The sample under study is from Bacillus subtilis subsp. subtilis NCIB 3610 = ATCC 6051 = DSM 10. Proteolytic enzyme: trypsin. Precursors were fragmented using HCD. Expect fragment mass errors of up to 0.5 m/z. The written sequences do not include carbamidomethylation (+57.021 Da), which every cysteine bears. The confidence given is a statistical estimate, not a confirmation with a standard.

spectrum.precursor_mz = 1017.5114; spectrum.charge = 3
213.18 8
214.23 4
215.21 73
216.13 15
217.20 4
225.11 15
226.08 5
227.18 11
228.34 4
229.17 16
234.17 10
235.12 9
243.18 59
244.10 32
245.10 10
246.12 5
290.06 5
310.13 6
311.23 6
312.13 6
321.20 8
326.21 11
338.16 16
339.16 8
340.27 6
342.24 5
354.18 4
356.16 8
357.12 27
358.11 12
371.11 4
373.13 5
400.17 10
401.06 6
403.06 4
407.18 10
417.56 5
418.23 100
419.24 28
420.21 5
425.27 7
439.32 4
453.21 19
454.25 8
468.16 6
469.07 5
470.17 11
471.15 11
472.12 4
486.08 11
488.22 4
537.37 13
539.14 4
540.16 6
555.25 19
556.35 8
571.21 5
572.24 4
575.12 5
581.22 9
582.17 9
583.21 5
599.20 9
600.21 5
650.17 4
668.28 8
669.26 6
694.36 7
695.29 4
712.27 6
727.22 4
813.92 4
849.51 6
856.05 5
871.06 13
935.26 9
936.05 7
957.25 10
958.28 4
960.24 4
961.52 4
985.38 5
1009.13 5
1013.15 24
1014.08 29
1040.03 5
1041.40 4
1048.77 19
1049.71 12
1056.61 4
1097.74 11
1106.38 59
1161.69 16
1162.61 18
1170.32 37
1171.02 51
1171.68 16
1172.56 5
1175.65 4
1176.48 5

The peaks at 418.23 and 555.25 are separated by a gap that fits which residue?
Between the peaks lies a gap of 137.02, matching histidine (H), for which the residue mass is 137.06.

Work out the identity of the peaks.
234.17 [y2], 321.20 [y3], 418.23 [y4], 555.25 [y5], 668.28 [y6], 957.25 [y8], 1056.61 [y9], 813.92 [y14²⁺], 935.26 [y16²⁺], 1013.15 [y18²⁺], 1048.77 [y19²⁺], 1170.32 [y21²⁺], 243.18 [b2], 356.16 [b3], 599.20 [b5], 712.27 [b6], 400.17 [y4-H2O], 225.11 [b2-H2O], 338.16 [b3-H2O], 453.21 [b4-H2O], 581.22 [b5-H2O], 694.36 [b6-H2O], 215.21 [a2], 419.24 [y4+i], 454.25 [b4-H2O+i], 556.35 [y5+i], 958.28 [y8+i]

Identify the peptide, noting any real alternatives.
ELLDQLENAGVEIRGDELVCELHPSSK (very strong)

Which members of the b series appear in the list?
b2, b3, b5 and b6.

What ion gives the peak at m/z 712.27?
The ion b6 gives the peak at m/z 712.27; it corresponds to the first 6 residues (ELLDQL), charge 1+.